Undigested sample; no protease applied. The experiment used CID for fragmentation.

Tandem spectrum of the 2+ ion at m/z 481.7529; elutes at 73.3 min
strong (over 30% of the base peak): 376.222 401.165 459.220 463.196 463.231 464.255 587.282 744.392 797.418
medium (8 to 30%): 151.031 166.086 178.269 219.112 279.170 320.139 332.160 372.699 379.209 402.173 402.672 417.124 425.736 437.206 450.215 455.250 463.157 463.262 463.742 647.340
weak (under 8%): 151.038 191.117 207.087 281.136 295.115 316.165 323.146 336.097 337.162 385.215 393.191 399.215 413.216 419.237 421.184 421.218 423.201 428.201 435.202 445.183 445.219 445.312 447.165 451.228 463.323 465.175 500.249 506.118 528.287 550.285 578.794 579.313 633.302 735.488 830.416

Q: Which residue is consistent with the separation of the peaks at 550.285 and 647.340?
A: Gap 97.055: proline (P), residue mass 97.053.

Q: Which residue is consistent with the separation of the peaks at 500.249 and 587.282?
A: A residue mass of 87.032, that of serine (S), matches the observed gap of 87.033.

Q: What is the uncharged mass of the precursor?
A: The expression (m/z − 1.00728) × 2 evaluates to 961.491 Da.

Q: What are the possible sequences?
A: AFPPSSPLF, confident

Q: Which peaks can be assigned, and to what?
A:
- y1+, 166.086
- y2+, 279.170
- y3+, 376.222
- y5+, 550.285
- y6+, 647.340
- y7+, 744.392
- b2+, 219.112
- b3+, 316.165
- b4+, 413.216
- b5+, 500.249
- b6+, 587.282
- b8+, 797.418
- a2+, 191.117
- internal-PPSSPL, 579.313

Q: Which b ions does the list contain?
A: b2, b3, b4, b5, b6 and b8.